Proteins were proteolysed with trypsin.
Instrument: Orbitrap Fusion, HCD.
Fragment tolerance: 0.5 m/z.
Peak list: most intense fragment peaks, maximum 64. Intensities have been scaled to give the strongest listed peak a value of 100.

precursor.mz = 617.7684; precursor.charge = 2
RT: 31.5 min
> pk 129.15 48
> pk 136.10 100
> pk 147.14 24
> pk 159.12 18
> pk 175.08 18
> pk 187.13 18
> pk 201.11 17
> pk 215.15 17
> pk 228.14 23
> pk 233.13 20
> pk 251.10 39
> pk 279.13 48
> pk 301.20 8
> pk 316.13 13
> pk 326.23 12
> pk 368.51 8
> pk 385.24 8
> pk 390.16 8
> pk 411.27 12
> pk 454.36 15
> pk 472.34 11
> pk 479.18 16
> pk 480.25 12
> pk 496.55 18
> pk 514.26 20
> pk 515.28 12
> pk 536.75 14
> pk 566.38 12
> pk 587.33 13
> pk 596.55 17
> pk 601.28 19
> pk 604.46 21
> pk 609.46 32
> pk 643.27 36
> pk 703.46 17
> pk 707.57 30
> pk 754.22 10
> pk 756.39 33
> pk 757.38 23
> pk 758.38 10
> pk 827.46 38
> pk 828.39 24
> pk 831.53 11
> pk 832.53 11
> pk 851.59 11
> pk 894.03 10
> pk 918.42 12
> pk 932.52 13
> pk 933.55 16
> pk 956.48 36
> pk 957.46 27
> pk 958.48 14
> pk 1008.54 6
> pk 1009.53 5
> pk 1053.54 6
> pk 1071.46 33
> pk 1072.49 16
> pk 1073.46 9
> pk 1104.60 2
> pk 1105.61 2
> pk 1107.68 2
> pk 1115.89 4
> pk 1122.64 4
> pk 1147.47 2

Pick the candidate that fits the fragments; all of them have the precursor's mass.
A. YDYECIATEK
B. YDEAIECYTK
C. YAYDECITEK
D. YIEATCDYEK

YDEAIECYTK, option B.

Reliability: 99%
Peak annotations:
  129.15 y(1)-H2O+
  147.14 y(1)+
  251.10 a(2)+
  279.13 b(2)+
  390.16 b(3)-H2O+
  411.27 y(3)+
  479.18 b(4)+
  514.26 y(4)+
  643.27 y(5)+
  756.39 y(6)+
  827.46 y(7)+
  828.39 y(7)+ isotope
  956.48 y(8)+
  957.46 y(8)+ isotope
  1053.54 y(9)-H2O+
  1071.46 y(9)+
  1072.49 y(9)+ isotope